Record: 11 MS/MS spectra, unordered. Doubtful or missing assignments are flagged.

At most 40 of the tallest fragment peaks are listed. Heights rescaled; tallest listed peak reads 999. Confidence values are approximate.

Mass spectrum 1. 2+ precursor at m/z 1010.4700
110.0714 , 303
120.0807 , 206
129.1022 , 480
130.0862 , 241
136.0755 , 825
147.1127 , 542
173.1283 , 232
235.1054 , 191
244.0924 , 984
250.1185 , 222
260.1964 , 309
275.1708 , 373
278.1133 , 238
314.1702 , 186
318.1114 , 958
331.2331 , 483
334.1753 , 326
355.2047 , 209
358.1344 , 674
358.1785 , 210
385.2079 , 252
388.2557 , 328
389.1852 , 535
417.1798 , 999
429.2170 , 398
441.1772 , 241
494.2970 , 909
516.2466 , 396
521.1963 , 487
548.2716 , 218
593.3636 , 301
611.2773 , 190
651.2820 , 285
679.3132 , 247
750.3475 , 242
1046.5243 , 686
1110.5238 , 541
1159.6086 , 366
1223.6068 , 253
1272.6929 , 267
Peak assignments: 147.11 y1, 275.17 y3, 388.26 y4, 1110.52 y11, 1223.61 y12, 244.09 b2, 358.13 b3, 521.20 b4, 129.10 y1-H2O, 130.09 y1-NH3, 1046.52 y11-CH4SO, 1159.61 y12-CH4SO, 1272.69 y13-CH4SO, 441.18 int NYY, 120.08 imm F, 136.08 imm Y
Candidate peptides:
* NENYYLLGNGAM(+15.99)FELGAK (prob. 85%)
* another sequence or form (prob. 15%)
Precursor error: -7.6 ppm
Measured neutral mass: 2018.925 Da

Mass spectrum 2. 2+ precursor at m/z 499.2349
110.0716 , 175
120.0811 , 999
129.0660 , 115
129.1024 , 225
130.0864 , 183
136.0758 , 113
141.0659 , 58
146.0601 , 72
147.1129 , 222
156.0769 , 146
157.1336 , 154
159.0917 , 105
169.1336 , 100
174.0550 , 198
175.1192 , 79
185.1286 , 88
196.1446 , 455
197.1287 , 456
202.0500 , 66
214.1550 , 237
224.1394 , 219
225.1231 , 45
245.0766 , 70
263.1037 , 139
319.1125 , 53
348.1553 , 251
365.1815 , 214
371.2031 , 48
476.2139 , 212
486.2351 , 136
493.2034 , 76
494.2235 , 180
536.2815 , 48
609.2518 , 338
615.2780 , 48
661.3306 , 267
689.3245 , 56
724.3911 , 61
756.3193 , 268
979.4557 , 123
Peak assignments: 147.11 y1, 365.18 y2, 494.22 y3, 609.25 y4, 756.32 y5, 129.10 y1-H2O, 130.09 y1-NH3, 348.16 y2-NH3, 476.21 y3-H2O, 224.14 b2-H2O, 225.12 b2-NH3, 371.20 b3-H2O, 486.24 b4-H2O, 615.28 b5-H2O, 214.16 a2, 245.08 int DE, 263.10 int FD, 120.08 imm F, 159.09 imm W
Candidate peptides:
* QLFDEW(+31.99)K (prob. 90%)
Precursor error: -0.0 ppm
Measured neutral mass: 996.455 Da

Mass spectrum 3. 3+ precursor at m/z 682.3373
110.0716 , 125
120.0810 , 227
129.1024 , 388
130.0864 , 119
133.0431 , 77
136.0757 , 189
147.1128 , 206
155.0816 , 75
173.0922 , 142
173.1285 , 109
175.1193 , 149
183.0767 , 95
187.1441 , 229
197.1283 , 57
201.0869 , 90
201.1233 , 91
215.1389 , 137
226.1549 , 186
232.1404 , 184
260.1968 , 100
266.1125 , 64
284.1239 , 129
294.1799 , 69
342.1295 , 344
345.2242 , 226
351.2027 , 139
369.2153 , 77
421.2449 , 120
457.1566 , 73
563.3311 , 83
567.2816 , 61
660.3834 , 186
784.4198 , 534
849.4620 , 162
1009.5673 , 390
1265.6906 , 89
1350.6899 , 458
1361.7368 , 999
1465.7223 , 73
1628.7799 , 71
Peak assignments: 147.11 y1, 260.20 y2, 784.42 y7, 1009.57 y9, 1350.69 y12, 1465.72 y13, 1628.78 y14, 201.09 b2, 129.10 y1-H2O, 130.09 y1-NH3, 183.08 b2-H2O, 284.12 b3-H2O, 173.09 a2, 342.13 int DPE, 457.16 int DPED, 567.28 int PEDPK, 136.08 imm Y
Candidate peptides:
* EATLYDPEDPKPPNSELK with an M+2 precursor (prob. 90%)
Measured neutral mass: 2043.990 Da (M+2 peak)

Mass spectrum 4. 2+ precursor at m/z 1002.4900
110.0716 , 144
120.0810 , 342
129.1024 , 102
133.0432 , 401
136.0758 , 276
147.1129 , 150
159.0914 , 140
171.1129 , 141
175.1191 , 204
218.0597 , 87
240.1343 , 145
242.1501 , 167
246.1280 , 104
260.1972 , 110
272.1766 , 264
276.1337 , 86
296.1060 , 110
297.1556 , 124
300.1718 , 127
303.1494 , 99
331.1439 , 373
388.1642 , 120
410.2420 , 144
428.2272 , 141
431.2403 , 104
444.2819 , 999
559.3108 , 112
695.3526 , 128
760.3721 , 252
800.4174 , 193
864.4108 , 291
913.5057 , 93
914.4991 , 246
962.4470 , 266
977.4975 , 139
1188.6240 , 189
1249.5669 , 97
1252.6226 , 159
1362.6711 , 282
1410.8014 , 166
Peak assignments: 147.11 y1, 260.20 y2, 444.28 y4, 559.31 y5, 864.41 y8, 977.50 y9, 1252.62 y11, 171.11 b2, 331.14 b3, 129.10 y1-H2O, 800.42 y8-CH4SO, 913.51 y9-CH4SO, 1188.62 y11-CH4SO, 303.15 a3, 218.06 int GC(+57.02), 242.15 int QL, 276.13 int FQ, 120.08 imm F, 133.04 imm C(cam), 136.08 imm Y
Candidate peptides:
* LGC(+57.02)YSGLFQLSAM(+15.99)DPSLK with an M+1 precursor (prob. 99%)
Measured neutral mass: 2002.965 Da (M+1 peak)

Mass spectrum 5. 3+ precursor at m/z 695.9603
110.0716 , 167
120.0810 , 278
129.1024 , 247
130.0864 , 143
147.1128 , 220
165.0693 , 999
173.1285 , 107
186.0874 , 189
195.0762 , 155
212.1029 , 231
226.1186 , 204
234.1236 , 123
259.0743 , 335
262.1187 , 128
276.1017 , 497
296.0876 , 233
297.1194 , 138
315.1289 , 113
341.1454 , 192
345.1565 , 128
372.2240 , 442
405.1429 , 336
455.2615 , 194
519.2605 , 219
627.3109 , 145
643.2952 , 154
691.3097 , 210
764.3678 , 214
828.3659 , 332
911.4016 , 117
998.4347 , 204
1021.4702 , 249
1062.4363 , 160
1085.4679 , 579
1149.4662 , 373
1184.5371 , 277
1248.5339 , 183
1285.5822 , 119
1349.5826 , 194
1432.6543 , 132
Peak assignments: 147.11 y1, 372.22 y3, 1062.44 y9, 1149.47 y10, 1248.53 y11, 1349.58 y12, 276.10 b2, 405.14 b3, 129.10 y1-H2O, 130.09 y1-NH3, 212.10 b2-CH4SO, 259.07 b2-NH3, 341.15 b3-CH4SO, 297.12 int EAN-H2O, 315.13 int EAN, 110.07 imm H, 120.08 imm F
Candidate peptides:
* M(+15.99)QEANFTVSSM(+31.99)HGDMPQK (prob. 25%)
* M(+15.99)QEANFTVSSMHGDM(+31.99)PQK (prob. 15%)
* another sequence or form (prob. 60%)
These differ only in where the modification sits.
Measured neutral mass: 2084.859 Da

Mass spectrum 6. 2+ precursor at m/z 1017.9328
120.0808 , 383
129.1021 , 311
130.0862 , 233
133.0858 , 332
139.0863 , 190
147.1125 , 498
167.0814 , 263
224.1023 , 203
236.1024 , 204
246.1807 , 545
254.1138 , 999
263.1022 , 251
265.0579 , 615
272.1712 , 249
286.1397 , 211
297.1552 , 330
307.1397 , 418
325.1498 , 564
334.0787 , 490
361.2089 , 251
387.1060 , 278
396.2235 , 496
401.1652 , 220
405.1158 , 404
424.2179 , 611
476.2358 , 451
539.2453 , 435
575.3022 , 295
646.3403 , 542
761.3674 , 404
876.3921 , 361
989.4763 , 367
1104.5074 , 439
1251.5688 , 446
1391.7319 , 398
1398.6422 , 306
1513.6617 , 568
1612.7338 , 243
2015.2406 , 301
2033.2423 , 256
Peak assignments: 147.11 y1, 246.18 y2, 361.21 y3, 476.24 y4, 575.30 y5, 646.34 y6, 761.37 y7, 876.39 y8, 989.48 y9, 1104.51 y10, 1251.57 y11, 1398.64 y12, 1513.66 y13, 1612.73 y14, 265.06 b2, 129.10 y1-H2O, 130.09 y1-NH3, 167.08 b2-H3PO4, 254.11 b3-H3PO4, 334.08 b3-H2O, 325.15 b4-H3PO4, 405.12 b4-H2O, 424.22 b5-H3PO4, 539.25 b6-H3PO4, 263.10 int DF, 286.14 int AVD, 401.17 int DDAV, 120.08 imm F
Candidate peptides:
* S(+79.97)PSAVDFFDIDDAVDDVK (prob. 90%)
Precursor error: +0.2 ppm
Measured neutral mass: 2033.851 Da

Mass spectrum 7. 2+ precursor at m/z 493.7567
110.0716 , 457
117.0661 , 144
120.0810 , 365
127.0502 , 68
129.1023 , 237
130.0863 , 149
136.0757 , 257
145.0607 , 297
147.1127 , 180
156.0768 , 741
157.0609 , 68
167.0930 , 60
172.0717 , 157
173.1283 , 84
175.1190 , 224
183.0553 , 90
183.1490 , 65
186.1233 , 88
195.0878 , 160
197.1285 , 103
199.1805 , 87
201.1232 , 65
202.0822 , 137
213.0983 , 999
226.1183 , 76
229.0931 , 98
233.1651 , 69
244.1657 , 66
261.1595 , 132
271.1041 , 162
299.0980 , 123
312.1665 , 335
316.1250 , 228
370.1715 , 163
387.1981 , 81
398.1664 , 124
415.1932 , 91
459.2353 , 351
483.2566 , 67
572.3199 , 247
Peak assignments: 156.08 y1, 213.10 y2, 312.17 y3, 459.24 y4, 572.32 y5, 145.06 b2, 202.08 b3, 316.13 b4, 415.19 b5, 195.09 y2-H2O, 127.05 b2-H2O, 299.10 b4-NH3, 398.17 b5-NH3, 117.07 a2, 387.20 a5, 172.07 int GN, 229.09 int GGN, 233.17 int IF-CO, 261.16 int IF, 110.07 imm H, 120.08 imm F
Candidate peptides:
* SGGNVIFVGH (prob. 99%)
Precursor error: +0.7 ppm
Measured neutral mass: 985.499 Da

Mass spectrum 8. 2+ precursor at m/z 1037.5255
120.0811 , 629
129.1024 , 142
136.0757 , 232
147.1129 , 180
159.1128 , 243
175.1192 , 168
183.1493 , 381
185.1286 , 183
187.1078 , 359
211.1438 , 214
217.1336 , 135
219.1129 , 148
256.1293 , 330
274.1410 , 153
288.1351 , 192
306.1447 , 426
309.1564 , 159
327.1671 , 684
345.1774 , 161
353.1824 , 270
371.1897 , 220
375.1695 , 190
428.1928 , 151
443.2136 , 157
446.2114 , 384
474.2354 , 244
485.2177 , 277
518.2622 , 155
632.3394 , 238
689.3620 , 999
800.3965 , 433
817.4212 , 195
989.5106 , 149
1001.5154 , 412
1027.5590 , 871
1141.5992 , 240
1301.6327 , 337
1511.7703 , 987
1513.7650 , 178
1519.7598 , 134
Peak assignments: 147.11 y1, 632.34 y5, 689.36 y6, 817.42 y7, 1027.56 y9, 1141.60 y10, 1301.63 y11, 1511.77 y13, 187.11 b2, 274.14 b3, 345.18 b4, 129.10 y1-H2O, 518.26 y4-NH3, 800.40 y7-NH3, 256.13 b3-H2O, 327.17 b4-H2O, 474.24 b5-H2O, 159.11 a2, 183.15 int PI-CO, 211.14 int PI, 219.11 int AF, 288.14 int SAF-H2O, 306.14 int SAF, 485.22 int PIC(+57.02)N, 120.08 imm F
Candidate peptides:
* SVSAFAPIC(+57.02)NPIQGPW(+31.99)GIK (prob. 85%)
* another sequence or form (prob. 15%)
Precursor error: +0.5 ppm
Measured neutral mass: 2073.036 Da

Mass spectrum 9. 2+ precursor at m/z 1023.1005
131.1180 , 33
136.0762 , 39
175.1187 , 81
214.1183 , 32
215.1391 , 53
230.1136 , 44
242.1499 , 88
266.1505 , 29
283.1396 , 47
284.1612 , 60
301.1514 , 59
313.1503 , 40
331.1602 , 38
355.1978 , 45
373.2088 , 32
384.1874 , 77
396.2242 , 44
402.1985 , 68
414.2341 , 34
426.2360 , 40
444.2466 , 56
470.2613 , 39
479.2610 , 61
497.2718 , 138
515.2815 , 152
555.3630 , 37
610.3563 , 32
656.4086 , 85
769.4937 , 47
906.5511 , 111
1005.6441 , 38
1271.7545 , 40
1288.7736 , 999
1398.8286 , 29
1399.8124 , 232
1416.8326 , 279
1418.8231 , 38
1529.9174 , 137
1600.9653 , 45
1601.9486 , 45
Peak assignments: 175.12 y1, 555.36 y5, 656.41 y6, 769.49 y7, 906.55 y8, 1288.77 y12, 1416.83 y13, 1529.92 y14, 1600.97 y15, 215.14 b2, 373.21 b4, 444.25 b5, 515.28 b6, 1271.75 y12-NH3, 1398.83 y13-H2O, 1399.81 y13-NH3, 284.16 b3-H2O, 355.20 b4-H2O, 426.24 b5-H2O, 497.27 b6-H2O, 610.36 b7-H2O, 214.12 int AAA, 230.11 int SAA, 242.15 int IQ, 301.15 int SAAA, 313.15 int QPS, 331.16 int TSAA
Candidate peptides:
* LTSAAAIQPSVVHITGPLIR with an M+1 precursor (prob. 99%)
Measured neutral mass: 2044.186 Da (M+1 peak)

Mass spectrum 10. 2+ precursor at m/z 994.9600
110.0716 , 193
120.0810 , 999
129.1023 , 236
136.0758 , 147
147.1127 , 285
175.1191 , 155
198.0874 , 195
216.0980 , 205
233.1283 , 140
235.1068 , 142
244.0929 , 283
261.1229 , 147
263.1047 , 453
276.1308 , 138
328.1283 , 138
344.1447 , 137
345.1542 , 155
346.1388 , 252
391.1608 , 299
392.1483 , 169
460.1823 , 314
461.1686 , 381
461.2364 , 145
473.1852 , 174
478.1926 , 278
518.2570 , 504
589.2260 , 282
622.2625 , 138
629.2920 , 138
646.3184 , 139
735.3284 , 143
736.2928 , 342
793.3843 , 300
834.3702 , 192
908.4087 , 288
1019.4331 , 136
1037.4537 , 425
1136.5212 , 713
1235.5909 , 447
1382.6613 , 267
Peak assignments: 147.11 y1, 461.24 y4, 518.26 y5, 646.32 y6, 793.38 y7, 908.41 y8, 1037.45 y9, 1136.52 y10, 1235.59 y11, 1382.66 y12, 216.10 b2, 478.19 b4, 129.10 y1-H2O, 629.29 y6-NH3, 198.09 b2-H2O, 345.15 b3-H2O, 346.14 b3-NH3, 460.18 b4-H2O, 461.17 b4-NH3, 589.23 b5-NH3, 736.29 b6-NH3, 834.37 b7-H2O, 235.11 int SF, 244.09 int DQ, 263.10 int FD, 344.14 int VED, 391.16 int FDQ, 392.15 int EDF, 120.08 imm F
Candidate peptides:
* QSFDQFVVEDFQGNAEK with an M+1 precursor (prob. 99%)
Measured neutral mass: 1987.905 Da (M+1 peak)

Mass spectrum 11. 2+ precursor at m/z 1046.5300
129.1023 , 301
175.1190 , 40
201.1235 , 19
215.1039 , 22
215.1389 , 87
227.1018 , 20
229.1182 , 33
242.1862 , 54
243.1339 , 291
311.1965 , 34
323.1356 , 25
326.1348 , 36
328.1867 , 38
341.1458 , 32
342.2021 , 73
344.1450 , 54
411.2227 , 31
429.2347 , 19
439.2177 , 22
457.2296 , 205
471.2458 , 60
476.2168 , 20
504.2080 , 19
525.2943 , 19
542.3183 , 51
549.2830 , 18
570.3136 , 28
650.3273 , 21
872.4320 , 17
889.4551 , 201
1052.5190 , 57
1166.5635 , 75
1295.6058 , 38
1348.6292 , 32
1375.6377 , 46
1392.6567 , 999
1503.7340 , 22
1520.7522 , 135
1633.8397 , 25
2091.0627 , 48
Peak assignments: 175.12 y1, 549.28 y4, 650.33 y5, 889.46 y8, 1052.52 y9, 1166.56 y10, 1295.61 y11, 1392.66 y12, 1520.75 y13, 1633.84 y14, 243.13 b2, 342.20 b3, 457.23 b4, 570.31 b5, 872.43 y8-NH3, 1375.64 y12-NH3, 1503.73 y13-NH3, 439.22 b4-H2O, 215.14 a2, 429.23 a4, 542.32 a5, 201.12 int EV-CO, 215.10 int VD, 227.10 int PE, 229.12 int EV, 242.19 int LK, 323.14 int PEN-H2O, 326.13 int EVD-H2O, 328.19 int VDL, 341.15 int PEN, 344.15 int EVD, 476.22 int TTIC(+57.02), 504.21 int PENY
Candidate peptides:
* LEVDLKPENYPAATTIC(+57.02)R with an M+2 precursor (prob. 90%)
Measured neutral mass: 2091.045 Da (M+2 peak)

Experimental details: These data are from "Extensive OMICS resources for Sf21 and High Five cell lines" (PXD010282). The study's record names Spodoptera frugiperda and Trichoplusia ni. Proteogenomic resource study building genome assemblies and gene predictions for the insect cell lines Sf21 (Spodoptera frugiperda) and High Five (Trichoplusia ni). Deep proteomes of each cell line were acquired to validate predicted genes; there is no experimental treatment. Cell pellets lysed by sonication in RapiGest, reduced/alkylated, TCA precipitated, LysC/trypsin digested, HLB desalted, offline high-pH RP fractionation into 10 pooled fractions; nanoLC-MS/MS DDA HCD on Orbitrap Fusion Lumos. Cleaved with trypsin. Fragment m/z values are singly charged equivalents where a charge could be assigned, and as recorded otherwise.